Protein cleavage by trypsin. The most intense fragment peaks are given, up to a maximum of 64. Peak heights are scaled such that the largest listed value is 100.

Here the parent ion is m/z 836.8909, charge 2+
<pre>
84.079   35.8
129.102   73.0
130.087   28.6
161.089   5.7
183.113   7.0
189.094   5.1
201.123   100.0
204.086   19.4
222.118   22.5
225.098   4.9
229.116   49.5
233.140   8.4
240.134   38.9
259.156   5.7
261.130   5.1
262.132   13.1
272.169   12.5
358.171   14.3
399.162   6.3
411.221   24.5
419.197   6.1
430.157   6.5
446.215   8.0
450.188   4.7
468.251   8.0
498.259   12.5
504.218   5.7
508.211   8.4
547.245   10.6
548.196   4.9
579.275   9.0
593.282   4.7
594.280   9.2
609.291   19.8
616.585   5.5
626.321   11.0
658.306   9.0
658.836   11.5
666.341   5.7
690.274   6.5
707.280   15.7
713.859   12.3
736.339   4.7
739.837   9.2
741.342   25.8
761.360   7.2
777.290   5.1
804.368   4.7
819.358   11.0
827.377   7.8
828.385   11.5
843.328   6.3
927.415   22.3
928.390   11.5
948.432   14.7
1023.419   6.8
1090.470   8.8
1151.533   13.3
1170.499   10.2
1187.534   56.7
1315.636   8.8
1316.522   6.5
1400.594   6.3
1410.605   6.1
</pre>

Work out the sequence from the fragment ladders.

Neutral mass 1671.767 Da (precursor m/z 836.8909, 2+).

Take water plus a proton (19.018) as the start and read the y series from the C-terminus:
y? 411.221: +392.203 = residues left unassigned
y? 498.259: +87.038 = S
y? 626.321: +128.062 = Q
y? 741.342: +115.021 = D
y? 927.415: +186.073 = W
y? 1090.470: +163.055 = Y
y? 1187.534: +97.064 = P
y? 1315.636: +128.102 = K
Intact peptide (MH+) less the final y ion: 357.14 = residues left unassigned

Starting from a proton (1.007), the b series reads from the N-terminus:
b2 229.116: +228.109 = perhaps D + L/I, or E + V, or M + P (order unknown)
b3 358.171: +129.055 = E

Partial sequence: <gap 228.109>EKPYWDQS<gap 392.203>.

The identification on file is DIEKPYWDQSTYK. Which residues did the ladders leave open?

228.109 = DI (calculated 228.111)
392.203 = TYK (calculated 392.206)
The whole peptide comes to 1671.778 Da, against 1671.767 measured.

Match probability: 0.99
Annotated peaks:
201.123  a2
129.102  y1-H2O
1187.534  y9
229.116  b2
84.079  imm K-NH3
130.087  y1-NH3
741.342  y6
411.221  y3
927.415  y7
609.291  y5-NH3
358.171  b3
498.259  y4
713.859  y11-H2O^2
828.385  prec-NH3^2
626.321  y5
1170.499  y9-NH3
594.280  y9^2
579.275  b9-H2O^2
658.306  y10^2
1090.470  y8
1315.636  y10
468.251  b4-H2O